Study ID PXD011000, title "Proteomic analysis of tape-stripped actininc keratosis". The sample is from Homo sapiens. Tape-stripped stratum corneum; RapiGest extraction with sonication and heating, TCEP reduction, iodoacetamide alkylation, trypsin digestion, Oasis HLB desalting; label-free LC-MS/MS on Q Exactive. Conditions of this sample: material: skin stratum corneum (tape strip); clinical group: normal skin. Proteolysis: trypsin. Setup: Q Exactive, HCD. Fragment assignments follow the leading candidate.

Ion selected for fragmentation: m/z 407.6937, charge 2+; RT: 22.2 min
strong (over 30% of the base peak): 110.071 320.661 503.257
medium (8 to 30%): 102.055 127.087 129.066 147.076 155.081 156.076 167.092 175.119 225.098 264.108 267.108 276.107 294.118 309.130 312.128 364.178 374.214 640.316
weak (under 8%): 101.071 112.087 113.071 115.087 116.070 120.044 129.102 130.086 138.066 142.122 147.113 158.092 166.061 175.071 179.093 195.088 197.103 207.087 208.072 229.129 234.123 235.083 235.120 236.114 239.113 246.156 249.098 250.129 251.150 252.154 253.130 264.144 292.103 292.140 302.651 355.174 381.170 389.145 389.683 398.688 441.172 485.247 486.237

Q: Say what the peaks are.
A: 175.119 (y1) | 246.156 (y2) | 374.214 (y3) | 503.257 (y4) | 640.316 (y5) | 320.661 (y5 2+) | 364.178 (y6 2+) | 175.071 (b2) | 312.128 (b3) | 441.172 (b4) | 158.092 (y1-NH3) | 229.129 (y2-NH3) | 485.247 (y4-H2O) | 355.174 (y6-H2O 2+) | 294.118 (b3-H2O) | 147.076 (a2) | 398.688 (precursor-H2O 2+) | 197.103 (internal SH-CO) | 207.087 (internal SH-H2O) | 225.098 (internal SH) | 239.113 (internal HE-CO) | 249.098 (internal HE-H2O) | 267.108 (internal HE) | 101.071 (Imm-Q) | 102.055 (Imm-E) | 110.071 (Imm-H) | 112.087 (Imm-R-NH3)

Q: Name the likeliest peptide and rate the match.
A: SSHEQAR 0.99